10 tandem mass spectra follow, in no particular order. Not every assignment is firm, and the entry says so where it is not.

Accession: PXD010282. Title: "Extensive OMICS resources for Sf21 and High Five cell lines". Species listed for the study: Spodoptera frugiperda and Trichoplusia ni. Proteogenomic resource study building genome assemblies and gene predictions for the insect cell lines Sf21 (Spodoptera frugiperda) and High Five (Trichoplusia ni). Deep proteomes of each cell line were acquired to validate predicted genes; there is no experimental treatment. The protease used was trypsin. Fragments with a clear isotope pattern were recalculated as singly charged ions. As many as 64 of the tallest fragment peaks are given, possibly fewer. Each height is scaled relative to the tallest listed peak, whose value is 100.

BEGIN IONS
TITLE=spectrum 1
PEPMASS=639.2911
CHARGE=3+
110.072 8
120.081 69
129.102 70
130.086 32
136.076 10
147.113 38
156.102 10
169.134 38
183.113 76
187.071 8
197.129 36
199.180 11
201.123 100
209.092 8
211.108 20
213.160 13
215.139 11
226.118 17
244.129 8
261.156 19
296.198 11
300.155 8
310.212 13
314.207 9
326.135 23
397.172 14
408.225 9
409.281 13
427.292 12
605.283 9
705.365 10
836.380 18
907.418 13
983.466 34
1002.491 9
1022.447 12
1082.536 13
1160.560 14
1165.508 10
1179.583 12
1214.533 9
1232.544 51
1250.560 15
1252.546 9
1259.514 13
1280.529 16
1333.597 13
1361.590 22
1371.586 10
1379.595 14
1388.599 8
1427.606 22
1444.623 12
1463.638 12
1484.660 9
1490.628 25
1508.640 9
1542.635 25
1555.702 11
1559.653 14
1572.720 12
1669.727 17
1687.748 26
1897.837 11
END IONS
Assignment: EVDALIAQGLSDEEFNK and a calcium ion in place of two protons (+37.947 Da), position not fixed by the fragments
Est. probability: 90%
Labelled peaks:
y1 +K 147.113
y2 +N 261.156
y3 +F 408.225
y12 1388.599
y14 +AL 1572.720
y15 +D 1687.748
b12 1250.560
b13 +E 1379.595
b14 +E 1508.640
y1-H2O 129.102
y1-NH3 130.086
y2-NH3 244.129
y12-NH3 1371.586
y13-NH3 1484.660
y14-NH3 1555.702
y15-H2O 1669.727
b2-H2O 211.108
b3-H2O 326.135
b4-H2O 397.172
b12-H2O 1232.544
b13-H2O 1361.590
b14-H2O 1490.628
a2 201.123
internal DA 187.071
internal DAL 300.155
immonium F 120.081

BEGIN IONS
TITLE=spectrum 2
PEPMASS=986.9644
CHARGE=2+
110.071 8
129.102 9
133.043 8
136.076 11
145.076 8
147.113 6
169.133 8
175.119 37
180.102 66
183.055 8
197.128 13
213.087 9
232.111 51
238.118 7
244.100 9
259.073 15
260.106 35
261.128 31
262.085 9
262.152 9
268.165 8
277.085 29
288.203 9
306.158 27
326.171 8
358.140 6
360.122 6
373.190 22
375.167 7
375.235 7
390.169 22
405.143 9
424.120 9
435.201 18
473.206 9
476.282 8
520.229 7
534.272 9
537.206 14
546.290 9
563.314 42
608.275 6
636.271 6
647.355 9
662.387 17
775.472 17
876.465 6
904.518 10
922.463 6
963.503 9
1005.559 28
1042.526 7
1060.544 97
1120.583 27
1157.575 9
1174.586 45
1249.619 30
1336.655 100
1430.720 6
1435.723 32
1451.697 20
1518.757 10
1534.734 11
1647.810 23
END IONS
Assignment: C[Carbamidomethyl]VLM[Oxidation]NYNPSTQLVEMR as its M+2 isotope
Est. probability: 99%
Labelled peaks:
y1 +R 175.119
y2 +M 306.158
y3 +E 435.201
y4 +V 534.272
y5 +L 647.355
y7 +TQ 876.465
y8 +S 963.503
y9 +P 1060.544
y10 +N 1174.586
y12 +NY 1451.697
b2 +C[Carbamidomethyl]V 260.106
b3 +L 373.190
b4 +M[Oxidation] 520.229
y9-H2O 1042.526
y13-CH4SO 1534.734
y14-CH4SO 1647.810
a1 133.043
a2 232.111
internal LM[Oxidation]N 375.167
immonium Y 136.076

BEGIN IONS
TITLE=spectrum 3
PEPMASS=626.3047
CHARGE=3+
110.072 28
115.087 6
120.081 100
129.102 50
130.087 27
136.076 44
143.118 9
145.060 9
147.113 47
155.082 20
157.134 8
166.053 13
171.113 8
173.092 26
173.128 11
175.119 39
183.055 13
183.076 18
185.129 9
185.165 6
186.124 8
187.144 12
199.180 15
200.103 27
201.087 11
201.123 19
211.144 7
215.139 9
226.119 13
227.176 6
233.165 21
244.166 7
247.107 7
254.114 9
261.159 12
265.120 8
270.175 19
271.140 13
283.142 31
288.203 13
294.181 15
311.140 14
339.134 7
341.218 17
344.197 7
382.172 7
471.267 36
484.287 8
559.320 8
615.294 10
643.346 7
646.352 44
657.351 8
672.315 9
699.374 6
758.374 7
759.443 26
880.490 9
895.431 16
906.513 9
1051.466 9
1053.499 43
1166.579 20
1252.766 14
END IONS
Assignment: EAAQYFIGTHDFTTFK as its M+1 isotope
Est. probability: 99%
Taxon: Spodoptera frugiperda
Labelled peaks:
y1 +K 147.113
y2 +F 294.181
y5 +FTT 643.346
y6 +D 758.374
y7 +H 895.431
y9 +GT 1053.499
y10 +I 1166.579
b2 +EA 201.087
y1-H2O 129.102
y1-NH3 130.087
b2-H2O 183.076
b3-H2O 254.114
b4-H2O 382.172
a2 173.092
internal AAQ 271.140
immonium H 110.072
immonium F 120.081
immonium Y 136.076

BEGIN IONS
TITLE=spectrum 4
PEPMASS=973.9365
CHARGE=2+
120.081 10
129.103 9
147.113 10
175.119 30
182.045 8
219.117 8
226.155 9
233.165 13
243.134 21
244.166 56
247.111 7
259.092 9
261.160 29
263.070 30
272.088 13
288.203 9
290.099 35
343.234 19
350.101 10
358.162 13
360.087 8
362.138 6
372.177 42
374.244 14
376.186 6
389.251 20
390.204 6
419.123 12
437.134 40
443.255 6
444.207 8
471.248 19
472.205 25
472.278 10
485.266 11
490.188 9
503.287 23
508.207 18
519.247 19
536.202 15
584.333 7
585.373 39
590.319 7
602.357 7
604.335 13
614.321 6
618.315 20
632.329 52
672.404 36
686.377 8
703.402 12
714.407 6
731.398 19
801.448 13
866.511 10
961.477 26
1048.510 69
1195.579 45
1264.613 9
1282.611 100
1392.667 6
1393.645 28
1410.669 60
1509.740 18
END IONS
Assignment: SSDM[Oxidation]VQSFSC[Carbamidomethyl]ESPVTLR as its M+1 isotope
Est. probability: 99%
Labelled peaks:
y1 +R 175.119
y2 +L 288.203
y3 +T 389.251
y5 +PV 585.373
y6 +S 672.404
y7 +E 801.448
y8 +C[Carbamidomethyl] 961.477
y9 +S 1048.510
y10 +F 1195.579
y11 +S 1282.611
y12 +Q 1410.669
y13 +V 1509.740
b3 +SSD 290.099
b4 +M[Oxidation] 437.134
b5 +V 536.202
y12-H2O 1392.667
y12-NH3 1393.645
b3-H2O 272.088
b4-H2O 419.123
b5-CH4SO 472.205
a5 508.207
internal M[Oxidation]V-CO 219.117
internal M[Oxidation]V 247.111
internal DM[Oxidation] 263.070
internal SDM[Oxidation] 350.101
internal DM[Oxidation]V 362.138
immonium F 120.081

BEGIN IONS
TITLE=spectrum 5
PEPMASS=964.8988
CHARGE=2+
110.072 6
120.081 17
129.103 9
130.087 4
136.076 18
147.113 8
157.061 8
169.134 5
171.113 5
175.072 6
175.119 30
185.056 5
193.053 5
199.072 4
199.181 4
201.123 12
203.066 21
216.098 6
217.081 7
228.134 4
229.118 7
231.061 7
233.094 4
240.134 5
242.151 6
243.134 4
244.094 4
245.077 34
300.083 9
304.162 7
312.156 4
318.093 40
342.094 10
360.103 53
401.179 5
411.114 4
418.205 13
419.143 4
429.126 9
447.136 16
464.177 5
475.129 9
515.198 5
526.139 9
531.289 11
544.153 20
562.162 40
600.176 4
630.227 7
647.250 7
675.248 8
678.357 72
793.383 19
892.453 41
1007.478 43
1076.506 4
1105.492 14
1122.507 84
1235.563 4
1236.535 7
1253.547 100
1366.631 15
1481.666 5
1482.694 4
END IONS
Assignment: SDDEDIMN[Deamidated]DVDFLNER as its M+1 isotope
Est. probability: 90%
Labelled peaks:
y1 +R 175.119
y2 +E 304.162
y3 +N 418.205
y4 +L 531.289
y5 +F 678.357
y6 +D 793.383
y7 +V 892.453
y8 +D 1007.478
y9 +N[Deamidated] 1122.507
y10 +M 1253.547
y11 +I 1366.631
y12 +D 1481.666
b2 +SD 203.066
b3 +D 318.093
b4 +E 447.136
b5 +D 562.162
b6 +I 675.248
y3-NH3 401.179
b2-H2O 185.056
b3-H2O 300.083
b4-H2O 429.126
b5-H2O 544.153
a2 175.072
a4 419.143
a6 647.250
internal DI-CO 201.123
internal NE-CO 216.098
internal DE-CO 217.081
internal LN 228.134
internal DI 229.118
internal DD 231.061
internal NE 244.094
internal DE 245.077
internal DDE-H2O 342.094
internal DDE 360.103
internal DDED 475.129
immonium F 120.081

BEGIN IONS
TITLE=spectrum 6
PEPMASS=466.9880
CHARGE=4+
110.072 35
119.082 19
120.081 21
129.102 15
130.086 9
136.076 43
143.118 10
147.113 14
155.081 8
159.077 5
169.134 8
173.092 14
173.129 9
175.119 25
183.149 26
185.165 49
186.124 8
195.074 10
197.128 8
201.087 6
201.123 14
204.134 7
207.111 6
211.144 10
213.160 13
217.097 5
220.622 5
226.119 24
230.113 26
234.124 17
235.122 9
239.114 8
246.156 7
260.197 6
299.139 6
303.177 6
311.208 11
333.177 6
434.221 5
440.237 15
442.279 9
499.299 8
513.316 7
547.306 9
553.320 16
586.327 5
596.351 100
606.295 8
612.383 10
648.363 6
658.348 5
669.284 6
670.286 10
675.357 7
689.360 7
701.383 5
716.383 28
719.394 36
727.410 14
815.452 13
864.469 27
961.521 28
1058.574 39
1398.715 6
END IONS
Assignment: VETHPN[Deamidated]GGASVVYLHQR
Est. probability: 80%
Labelled peaks:
y1 +R 175.119
y2 +Q 303.177
y3 +H 440.237
y3(2+) 220.622
y4 +L 553.320
y5 +Y 716.383
y6 +V 815.452
y13 1398.715
a2 201.123
immonium H 110.072
immonium Y 136.076

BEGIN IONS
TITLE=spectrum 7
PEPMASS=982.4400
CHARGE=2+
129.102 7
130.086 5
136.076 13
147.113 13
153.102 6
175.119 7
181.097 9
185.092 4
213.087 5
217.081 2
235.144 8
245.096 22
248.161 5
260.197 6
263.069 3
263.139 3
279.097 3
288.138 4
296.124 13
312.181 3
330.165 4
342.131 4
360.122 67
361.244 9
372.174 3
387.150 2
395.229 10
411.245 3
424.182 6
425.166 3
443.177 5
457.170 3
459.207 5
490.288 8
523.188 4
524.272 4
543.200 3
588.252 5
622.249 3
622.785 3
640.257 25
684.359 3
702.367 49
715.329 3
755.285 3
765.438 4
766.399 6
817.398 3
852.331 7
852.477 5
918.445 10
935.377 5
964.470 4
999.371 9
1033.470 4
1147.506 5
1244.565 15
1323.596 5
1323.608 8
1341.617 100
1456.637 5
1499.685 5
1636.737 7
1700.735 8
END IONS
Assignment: VYPM[Oxidation]DPPNDTDPDETIK as its M+1 isotope
Est. probability: 95%
Labelled peaks:
y1 +K 147.113
y2 +I 260.197
y3 +T 361.244
y4 +E 490.288
y6 +PD 702.367
y7 +D 817.398
y8 +T 918.445
y9 +D 1033.470
y10 +N 1147.506
y11 +P 1244.565
y11(2+) 622.785
y12 +P 1341.617
y13 +D 1456.637
y15 +PM[Oxidation] 1700.735
b2 +VY 263.139
b5 +PM[Oxidation]D 622.249
y1-H2O 129.102
y1-NH3 130.086
y6-H2O 684.359
y12-H2O 1323.608
y15-CH4SO 1636.737
a2 235.144
internal DP-CO 185.092
internal DP 213.087
internal DT 217.081
internal PM[Oxidation] 245.096
internal M[Oxidation]D 263.069
internal PDE 342.131
internal PM[Oxidation]D 360.122
internal DPPN 424.182
internal PDET 443.177
internal DETI 459.207
internal YPM[Oxidation]D 523.188
internal PPNDTD 640.257
immonium Y 136.076

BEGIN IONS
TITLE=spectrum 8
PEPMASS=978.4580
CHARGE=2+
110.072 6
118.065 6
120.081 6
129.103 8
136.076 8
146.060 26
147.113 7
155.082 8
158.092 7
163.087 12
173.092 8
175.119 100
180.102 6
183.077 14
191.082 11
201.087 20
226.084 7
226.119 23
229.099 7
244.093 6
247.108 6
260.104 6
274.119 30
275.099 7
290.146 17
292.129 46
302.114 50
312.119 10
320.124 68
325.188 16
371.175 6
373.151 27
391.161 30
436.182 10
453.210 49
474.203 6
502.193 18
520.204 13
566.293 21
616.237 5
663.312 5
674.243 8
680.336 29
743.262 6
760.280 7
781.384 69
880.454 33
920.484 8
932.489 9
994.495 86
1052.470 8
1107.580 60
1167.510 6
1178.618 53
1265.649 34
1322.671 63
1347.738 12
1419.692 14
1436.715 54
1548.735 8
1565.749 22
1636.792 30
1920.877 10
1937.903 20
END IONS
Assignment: W[Trp->Kynurenin]EAENGSALNVTNIYDR
Est. probability: 85%
Error: -0.3 ppm
Labelled peaks:
y1 +R 175.119
y2 +D 290.146
y3 +Y 453.210
y4 +I 566.293
y5 +N 680.336
y6 +T 781.384
y7 +V 880.454
y8 +N 994.495
y9 +L 1107.580
y10 +A 1178.618
y11 +S 1265.649
y12 +G 1322.671
y13 +N 1436.715
y14 +E 1565.749
y15 +A 1636.792
b2 +W[Trp->Kynurenin]E 320.124
b3 +A 391.161
b4 +E 520.204
y1-NH3 158.092
y3-NH3 436.182
y5-NH3 663.312
y13-NH3 1419.692
y14-NH3 1548.735
b2-H2O 302.114
b3-H2O 373.151
b4-H2O 502.193
b5-H2O 616.237
b6-NH3 674.243
a1 163.087
a2 292.129
internal EA-CO 173.092
internal EA-H2O 183.077
internal EA 201.087
internal EN-H2O 226.084
internal EN 244.093
immonium Y 136.076

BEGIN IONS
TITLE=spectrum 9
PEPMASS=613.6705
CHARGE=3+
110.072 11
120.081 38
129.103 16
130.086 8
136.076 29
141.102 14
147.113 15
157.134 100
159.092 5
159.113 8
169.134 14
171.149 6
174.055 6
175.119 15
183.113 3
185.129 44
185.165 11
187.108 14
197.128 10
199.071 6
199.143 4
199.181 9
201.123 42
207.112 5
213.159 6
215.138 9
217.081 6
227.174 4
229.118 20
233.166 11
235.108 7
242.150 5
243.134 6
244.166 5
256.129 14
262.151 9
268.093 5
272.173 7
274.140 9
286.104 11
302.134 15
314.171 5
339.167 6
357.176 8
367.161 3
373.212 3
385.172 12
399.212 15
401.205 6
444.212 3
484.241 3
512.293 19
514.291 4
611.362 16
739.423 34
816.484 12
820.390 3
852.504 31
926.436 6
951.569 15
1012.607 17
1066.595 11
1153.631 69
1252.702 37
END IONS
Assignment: ALESSVVSDVIQVLHSR
Est. probability: 99%
Error: -0.1 ppm
Labelled peaks:
y1 +R 175.119
y2 +S 262.151
y3 +H 399.212
y4 +L 512.293
y5 +V 611.362
y6 +Q 739.423
y7 +I 852.504
y8 +V 951.569
y9 +D 1066.595
y10 +S 1153.631
y11 +V 1252.702
b2 +AL 185.129
b3 +E 314.171
b4 +S 401.205
a2 157.134
internal SV-CO 159.113
internal VV-CO 171.149
internal VI-CO 185.165
internal SV 187.108
internal ES-H2O 199.071
internal VV 199.143
internal VI 213.159
internal LE-CO 215.138
internal ES 217.081
internal IQ 242.150
internal LE 243.134
internal SSV-H2O 256.129
internal SSV 274.140
internal VSD 302.134
immonium H 110.072

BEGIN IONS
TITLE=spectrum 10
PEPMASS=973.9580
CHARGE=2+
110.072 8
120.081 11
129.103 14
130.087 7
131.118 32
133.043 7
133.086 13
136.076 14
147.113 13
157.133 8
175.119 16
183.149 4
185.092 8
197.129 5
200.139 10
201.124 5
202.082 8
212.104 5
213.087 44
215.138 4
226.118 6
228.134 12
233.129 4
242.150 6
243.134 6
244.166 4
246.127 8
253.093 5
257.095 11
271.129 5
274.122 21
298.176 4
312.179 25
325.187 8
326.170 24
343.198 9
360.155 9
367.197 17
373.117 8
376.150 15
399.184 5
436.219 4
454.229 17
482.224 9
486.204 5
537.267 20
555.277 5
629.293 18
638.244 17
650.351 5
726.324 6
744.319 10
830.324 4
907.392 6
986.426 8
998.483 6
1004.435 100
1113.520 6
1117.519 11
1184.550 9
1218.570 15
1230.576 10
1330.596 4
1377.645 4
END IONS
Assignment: LC[Carbamidomethyl]PDLQTIPYDFDGYK as its M+2 isotope
Est. probability: 75%
Other candidates: LC[Carbamidomethyl]PNLETIPYDFDGYK as its M+2 isotope (confidence 15%)
More than one peptide fits the precursor and some of the fragments.
Labelled peaks for the first candidate:
y1 +K 147.113
y3 +GY 367.197
y4 +D 482.224
y5 +F 629.293
y6 +D 744.319
y8 +PY 1004.435
y9 +I 1117.519
y10 +T 1218.570
b2 +LC[Carbamidomethyl] 274.122
b4 +PD 486.204
y1-H2O 129.103
y1-NH3 130.087
y8-H2O 986.426
a2 246.127
internal LQT-H2O 325.187
internal PDL 326.170
internal LQT 343.198
internal C[Carbamidomethyl]PD 373.117
internal PYD 376.150
internal PDLQ 454.229
internal PDLQT 555.277
internal PYDFD 638.244
immonium F 120.081
immonium C(cam) 133.043
immonium Y 136.076